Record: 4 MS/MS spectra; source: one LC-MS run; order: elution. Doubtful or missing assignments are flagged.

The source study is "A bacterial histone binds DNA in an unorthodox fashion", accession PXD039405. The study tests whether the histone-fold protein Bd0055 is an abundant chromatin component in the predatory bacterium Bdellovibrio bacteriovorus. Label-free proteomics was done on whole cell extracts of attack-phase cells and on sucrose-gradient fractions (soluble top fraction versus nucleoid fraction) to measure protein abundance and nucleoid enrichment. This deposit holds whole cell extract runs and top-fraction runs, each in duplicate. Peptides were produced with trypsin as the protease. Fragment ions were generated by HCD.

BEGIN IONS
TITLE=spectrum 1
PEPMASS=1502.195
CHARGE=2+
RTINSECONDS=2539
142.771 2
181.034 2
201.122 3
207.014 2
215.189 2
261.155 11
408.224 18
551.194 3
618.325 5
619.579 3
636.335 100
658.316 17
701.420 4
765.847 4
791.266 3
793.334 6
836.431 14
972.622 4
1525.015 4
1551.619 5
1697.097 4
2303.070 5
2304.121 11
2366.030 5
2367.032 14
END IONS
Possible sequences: no peptide assigned

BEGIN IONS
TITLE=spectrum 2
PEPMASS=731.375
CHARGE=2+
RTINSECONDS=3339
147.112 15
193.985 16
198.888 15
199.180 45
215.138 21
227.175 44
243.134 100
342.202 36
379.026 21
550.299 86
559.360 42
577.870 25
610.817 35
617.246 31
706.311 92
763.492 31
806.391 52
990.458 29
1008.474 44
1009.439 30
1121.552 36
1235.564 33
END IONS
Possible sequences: no reliable match

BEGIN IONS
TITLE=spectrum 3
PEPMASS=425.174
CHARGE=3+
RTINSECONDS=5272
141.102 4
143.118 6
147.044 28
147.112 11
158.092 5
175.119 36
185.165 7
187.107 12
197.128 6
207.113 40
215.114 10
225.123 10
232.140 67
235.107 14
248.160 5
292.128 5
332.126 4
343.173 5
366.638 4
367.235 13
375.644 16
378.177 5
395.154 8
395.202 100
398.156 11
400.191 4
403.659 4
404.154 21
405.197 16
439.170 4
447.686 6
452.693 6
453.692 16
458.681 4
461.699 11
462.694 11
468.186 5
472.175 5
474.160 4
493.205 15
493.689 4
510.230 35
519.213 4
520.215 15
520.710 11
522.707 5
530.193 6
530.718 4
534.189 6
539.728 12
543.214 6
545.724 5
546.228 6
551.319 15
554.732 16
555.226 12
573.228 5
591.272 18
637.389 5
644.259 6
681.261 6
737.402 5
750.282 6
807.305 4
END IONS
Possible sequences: unassigned

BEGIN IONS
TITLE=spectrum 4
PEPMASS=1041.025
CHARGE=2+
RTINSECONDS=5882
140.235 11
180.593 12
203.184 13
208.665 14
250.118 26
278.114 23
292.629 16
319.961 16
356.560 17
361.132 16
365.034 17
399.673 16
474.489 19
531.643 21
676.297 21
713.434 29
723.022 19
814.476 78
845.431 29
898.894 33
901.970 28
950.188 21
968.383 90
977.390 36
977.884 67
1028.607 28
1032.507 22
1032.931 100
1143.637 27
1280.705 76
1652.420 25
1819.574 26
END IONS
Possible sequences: not identified